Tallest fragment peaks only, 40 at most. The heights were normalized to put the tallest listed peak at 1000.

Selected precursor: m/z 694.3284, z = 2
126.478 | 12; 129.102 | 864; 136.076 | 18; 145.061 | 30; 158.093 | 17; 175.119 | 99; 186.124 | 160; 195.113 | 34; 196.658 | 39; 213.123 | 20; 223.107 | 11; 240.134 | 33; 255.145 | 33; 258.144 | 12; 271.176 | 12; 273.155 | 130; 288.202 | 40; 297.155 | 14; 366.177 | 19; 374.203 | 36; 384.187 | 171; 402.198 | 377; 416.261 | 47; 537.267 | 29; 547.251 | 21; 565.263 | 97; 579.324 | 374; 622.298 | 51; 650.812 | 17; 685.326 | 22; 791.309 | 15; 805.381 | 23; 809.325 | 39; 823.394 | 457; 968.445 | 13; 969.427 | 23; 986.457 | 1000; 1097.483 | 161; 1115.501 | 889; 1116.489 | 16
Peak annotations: 175.119 y1 +R; 288.202 y2 +L; 416.261 y3 +Q; 579.324 y4 +Y; 823.394 y6 +ED; 986.457 y7 +Y; 1115.501 y8 +E; 622.298 y9++ +K; 650.812 y10++ +G; 145.061 b2 +SG; 273.155 b3 +K; 402.198 b4 +E; 565.263 b5 +Y; 809.325 b7 +ED; 158.093 y1-NH3; 271.176 y2-NH3; 805.381 y6-H2O; 968.445 y7-H2O; 969.427 y7-NH3; 1097.483 y8-H2O; 255.145 b3-H2O; 384.187 b4-H2O; 547.251 b5-H2O; 374.203 a4; 537.267 a5; 685.326 parent-H2O++; 186.124 int GK; 240.134 int KE-H2O; 258.144 int KE; 136.076 immonium Y
Top candidate: SGKEYEDYQLR
Confidence: 99%
Close rivals: none
Modifications: none; Elemental formula: C60H90N16O22; Share of listed intensity explained: 81%; Cleavages seen: 9 of 10; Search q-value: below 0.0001; Protein: Glycogen debranching enzyme (SMACR_01428, A0A8S8ZXT7); Protein's organism: Sordaria macrospora

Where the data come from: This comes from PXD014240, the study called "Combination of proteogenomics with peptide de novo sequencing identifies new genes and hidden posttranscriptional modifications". The sample was taken from Sordaria macrospora. Experimental condition: strain: R19027 (wild type); genotype: wild type; genome: PRJNA391581; material: mycelium; time: 7 days; medium: BMM liquid medium; method: trypsin digestion, pH 8. Protease for the digest: trypsin.